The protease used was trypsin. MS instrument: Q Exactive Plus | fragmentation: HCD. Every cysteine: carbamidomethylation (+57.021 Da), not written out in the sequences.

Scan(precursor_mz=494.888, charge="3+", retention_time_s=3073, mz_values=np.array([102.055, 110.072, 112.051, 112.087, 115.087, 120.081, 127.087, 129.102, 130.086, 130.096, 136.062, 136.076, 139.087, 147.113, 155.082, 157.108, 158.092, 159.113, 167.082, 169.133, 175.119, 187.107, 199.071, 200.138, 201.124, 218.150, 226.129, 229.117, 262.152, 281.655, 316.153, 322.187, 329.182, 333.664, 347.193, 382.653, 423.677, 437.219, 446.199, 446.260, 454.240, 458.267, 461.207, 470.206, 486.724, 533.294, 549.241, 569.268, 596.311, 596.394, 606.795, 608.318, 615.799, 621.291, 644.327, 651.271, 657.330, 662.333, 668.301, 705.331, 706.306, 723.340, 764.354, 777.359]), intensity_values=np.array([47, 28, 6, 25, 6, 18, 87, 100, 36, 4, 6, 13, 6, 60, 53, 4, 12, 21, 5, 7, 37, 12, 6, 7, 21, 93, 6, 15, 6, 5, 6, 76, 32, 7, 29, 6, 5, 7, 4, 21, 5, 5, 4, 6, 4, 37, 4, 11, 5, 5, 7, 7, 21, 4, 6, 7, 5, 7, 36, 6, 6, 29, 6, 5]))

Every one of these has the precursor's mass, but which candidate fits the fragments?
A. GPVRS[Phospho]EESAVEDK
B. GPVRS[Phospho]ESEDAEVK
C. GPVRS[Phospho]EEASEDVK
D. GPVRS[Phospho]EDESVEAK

Pick D, GPVRS[Phospho]EDESVEAK. b and y ions matched in the spectrum: 3 for A, 4 for B, 3 for C and 8 for D.

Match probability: 99%
Fragment assignments: 147.113 y1 | 218.150 y2 | 347.193 y3 | 446.260 y4 | 533.294 y5 | 662.333 y6 | 777.359 y7 | 155.082 b2 | 129.102 y1-H2O | 130.086 y1-NH3 | 200.138 y2-H2O | 201.124 y2-NH3 | 329.182 y3-H2O | 644.327 y6-H2O | 615.799 y11-H3PO4^2 | 608.318 b6-H3PO4 | 723.340 b7-H3PO4 | 127.087 a2 | 159.113 int. SV-CO | 187.107 int. SV | 229.117 int. VE | 316.153 int. ESV | 102.055 imm. E | 112.087 imm. R-NH3